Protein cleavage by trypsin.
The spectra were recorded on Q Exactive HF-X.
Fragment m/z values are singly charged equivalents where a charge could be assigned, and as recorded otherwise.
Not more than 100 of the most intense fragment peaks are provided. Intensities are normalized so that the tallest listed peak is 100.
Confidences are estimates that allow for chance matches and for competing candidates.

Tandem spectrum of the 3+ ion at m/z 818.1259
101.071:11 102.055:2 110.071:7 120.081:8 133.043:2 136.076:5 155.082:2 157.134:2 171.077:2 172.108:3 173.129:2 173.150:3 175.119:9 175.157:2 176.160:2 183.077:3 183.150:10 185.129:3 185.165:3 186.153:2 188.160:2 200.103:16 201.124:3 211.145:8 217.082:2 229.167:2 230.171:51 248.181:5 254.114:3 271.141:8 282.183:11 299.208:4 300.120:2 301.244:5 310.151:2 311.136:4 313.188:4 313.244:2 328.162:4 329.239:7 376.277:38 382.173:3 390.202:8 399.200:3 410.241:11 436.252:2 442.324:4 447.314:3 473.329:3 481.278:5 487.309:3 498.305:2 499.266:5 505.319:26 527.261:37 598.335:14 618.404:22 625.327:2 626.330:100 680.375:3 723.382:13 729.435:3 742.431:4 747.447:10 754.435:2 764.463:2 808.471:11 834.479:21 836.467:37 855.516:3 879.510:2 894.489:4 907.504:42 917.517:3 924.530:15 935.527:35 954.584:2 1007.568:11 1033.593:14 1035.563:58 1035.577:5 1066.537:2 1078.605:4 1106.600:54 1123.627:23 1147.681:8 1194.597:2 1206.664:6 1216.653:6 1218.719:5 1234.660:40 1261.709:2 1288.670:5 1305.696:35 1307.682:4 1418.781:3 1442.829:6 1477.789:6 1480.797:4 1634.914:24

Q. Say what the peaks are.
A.
mz,ion
376.277,y1
505.319,y2
618.404,y3
747.447,y4
834.479,y5
935.527,y6
1147.681,y8
1218.719,y9
390.202,b1
527.261,b2
626.330,b3
723.382,b4
836.467,b5
907.504,b6
1035.563,b7
1106.600,b8
1234.660,b9
1305.696,b10
1418.781,b11
487.309,y2-H2O
729.435,y4-H2O
917.517,y6-H2O
1216.653,b9-H2O
1288.670,b10-NH3
499.266,a2
598.335,a3
808.471,a5
879.510,a6
1007.568,a7
1078.605,a8
1206.664,a9
157.134,internal LA-CO
172.108,internal AQ-CO
173.129,internal VT-CO
183.150,internal PL-CO
185.129,internal LA
200.103,internal AQ
201.124,internal VT
211.145,internal PL
217.082,internal SE
271.141,internal AQA
282.183,internal PLA
313.188,internal LAQ
328.162,internal QAQ
399.200,internal AQAQ
410.241,internal PLAQ
481.278,internal PLAQA
101.071,Q immonium
102.055,E immonium
110.071,H immonium
133.043,C(cam) immonium
230.171,whole tag

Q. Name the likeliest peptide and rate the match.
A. (tmt)-C(cam)HVPLAQAQALVTSELEK(tmt)
Certainty: firm, 99%
Runners-up: n/a

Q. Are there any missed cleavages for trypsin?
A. Zero.

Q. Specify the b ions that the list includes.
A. b1, b2, b3, b4, b5, b6, b7, b8, b9, b10 and b11.